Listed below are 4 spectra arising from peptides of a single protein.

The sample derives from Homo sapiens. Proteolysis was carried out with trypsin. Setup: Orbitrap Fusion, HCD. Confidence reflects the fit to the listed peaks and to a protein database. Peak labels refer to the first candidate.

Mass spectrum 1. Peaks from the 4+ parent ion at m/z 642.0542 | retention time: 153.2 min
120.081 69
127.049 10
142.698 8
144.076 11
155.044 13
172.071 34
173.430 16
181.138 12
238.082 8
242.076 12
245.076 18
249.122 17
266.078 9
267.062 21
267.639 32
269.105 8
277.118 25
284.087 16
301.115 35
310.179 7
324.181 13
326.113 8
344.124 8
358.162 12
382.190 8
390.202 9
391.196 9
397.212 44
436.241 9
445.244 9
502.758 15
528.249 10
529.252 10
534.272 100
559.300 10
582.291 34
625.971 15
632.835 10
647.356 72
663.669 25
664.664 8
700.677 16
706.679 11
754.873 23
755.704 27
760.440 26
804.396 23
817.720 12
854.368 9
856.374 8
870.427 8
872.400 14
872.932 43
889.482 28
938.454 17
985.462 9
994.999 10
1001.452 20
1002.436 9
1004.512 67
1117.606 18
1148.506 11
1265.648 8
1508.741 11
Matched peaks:
m/z 120.081: immonium F
m/z 144.076: a2
m/z 155.044: b2-NH3
m/z 172.071: b2
m/z 181.138: y1
m/z 245.076: int DE
m/z 249.122: int EF-CO
m/z 267.639: y4 2+
m/z 269.105: int MH
m/z 277.118: int EF
m/z 284.087: b3-NH3
m/z 301.115: b3
m/z 310.179: y2
m/z 324.181: y5 2+
m/z 358.162: int IDE
m/z 382.190: int LMH
m/z 390.202: int FEL
m/z 397.212: y3
m/z 436.241: y7-H2O 2+
m/z 445.244: y7 2+
m/z 502.758: y8 2+
m/z 534.272: y4
m/z 559.300: y9 2+
m/z 582.291: y14 3+
m/z 625.971: y15 3+
m/z 632.835: y10 2+
m/z 647.356: y5
m/z 663.669: y16 3+
m/z 706.679: y17 3+
m/z 754.873: y12 2+
m/z 755.704: y18 3+
m/z 760.440: y6
m/z 804.396: y13 2+
m/z 817.720: y20 3+
m/z 872.932: y14 2+
m/z 889.482: y7
m/z 938.454: y15 2+
m/z 994.999: y16 2+
m/z 1004.512: y8
m/z 1117.606: y9
m/z 1508.741: y12
Rank 1: NGEFELMHVDEFIDELLHSER[+6.0201]
Est. probability: 99%

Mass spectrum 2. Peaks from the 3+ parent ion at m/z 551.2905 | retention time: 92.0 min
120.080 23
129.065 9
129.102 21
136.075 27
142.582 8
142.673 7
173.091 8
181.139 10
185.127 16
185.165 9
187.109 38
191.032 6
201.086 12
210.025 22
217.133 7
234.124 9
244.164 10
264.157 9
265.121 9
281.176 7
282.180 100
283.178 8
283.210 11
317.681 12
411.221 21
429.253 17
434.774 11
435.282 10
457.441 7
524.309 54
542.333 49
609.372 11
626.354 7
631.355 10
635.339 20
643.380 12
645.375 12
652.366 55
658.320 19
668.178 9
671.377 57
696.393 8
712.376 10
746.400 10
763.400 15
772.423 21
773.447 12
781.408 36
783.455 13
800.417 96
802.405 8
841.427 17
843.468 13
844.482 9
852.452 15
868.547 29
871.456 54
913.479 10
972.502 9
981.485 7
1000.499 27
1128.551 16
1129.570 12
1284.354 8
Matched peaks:
m/z 136.075: immonium Y
m/z 173.091: int EA-CO
m/z 185.127: y1
m/z 201.086: int EA
m/z 282.180: y2
m/z 317.681: y5-H2O 2+
m/z 411.221: y3
m/z 429.253: b3
m/z 524.309: y4
m/z 542.333: b4
m/z 635.339: y5-NH3
m/z 643.380: a5
m/z 652.366: y5
m/z 671.377: b5
m/z 763.400: y6-H2O
m/z 772.423: a6
m/z 781.408: y6
m/z 800.417: b6
m/z 852.452: y7
m/z 871.456: b7
m/z 972.502: a8
m/z 981.485: y8
m/z 1000.499: b8
m/z 1128.551: b9
Rank 1: R[+10.0083]YVLEEAEQLEPR[+10.0083]
Est. probability: 99%

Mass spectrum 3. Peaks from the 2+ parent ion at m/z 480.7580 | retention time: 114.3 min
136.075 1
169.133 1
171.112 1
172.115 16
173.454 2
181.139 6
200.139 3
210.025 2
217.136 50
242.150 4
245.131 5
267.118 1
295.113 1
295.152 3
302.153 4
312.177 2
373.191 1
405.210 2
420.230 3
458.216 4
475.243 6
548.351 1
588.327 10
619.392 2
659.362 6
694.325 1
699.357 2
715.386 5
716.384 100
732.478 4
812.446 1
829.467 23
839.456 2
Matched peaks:
m/z 136.075: immonium Y
m/z 171.112: int LG
m/z 181.139: y1
m/z 217.136: a2
m/z 242.150: int LGA
m/z 245.131: b2
m/z 267.118: int YM-CO
m/z 295.113: int YM
m/z 295.152: y2-NH3
m/z 302.153: b3
m/z 312.177: y2
m/z 373.191: b4
m/z 405.210: int GALY
m/z 458.216: y3-NH3
m/z 475.243: y3
m/z 588.327: y4
m/z 659.362: y5
m/z 699.357: y6-NH3
m/z 716.384: y6
m/z 812.446: y7-NH3
m/z 829.467: y7
Rank 1: MLGALYMR[+6.0201]
Est. probability: 99%

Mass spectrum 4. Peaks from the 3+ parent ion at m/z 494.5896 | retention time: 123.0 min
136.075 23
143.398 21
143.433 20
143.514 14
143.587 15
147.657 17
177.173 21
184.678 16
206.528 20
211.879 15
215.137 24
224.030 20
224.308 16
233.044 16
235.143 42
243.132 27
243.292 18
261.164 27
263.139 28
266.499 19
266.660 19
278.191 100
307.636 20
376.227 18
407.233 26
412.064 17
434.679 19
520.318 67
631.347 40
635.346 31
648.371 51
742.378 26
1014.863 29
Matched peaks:
m/z 136.075: immonium Y
m/z 215.137: int LE-CO
m/z 235.143: a2
m/z 243.132: int LE
m/z 261.164: y2-NH3
m/z 263.139: b2
m/z 278.191: y2
m/z 376.227: b3
m/z 407.233: y3
m/z 520.318: y4
m/z 631.347: y5-NH3
m/z 648.371: y5
Rank 1: YVLEEAEQLEPR[+6.0201]
Est. probability: 99%

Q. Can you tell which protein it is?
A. Pre-mRNA-splicing factor 38A (PRPF38A, Q8NAV1).

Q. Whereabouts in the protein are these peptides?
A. MLGALYMR (101-108), NGEFELMHVDEFIDELLHSER (136-156), RYVLEEAEQLEPR (168-180), YVLEEAEQLEPR (169-180).

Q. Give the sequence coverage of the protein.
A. Coverage: 42 of 312 residues, 13%.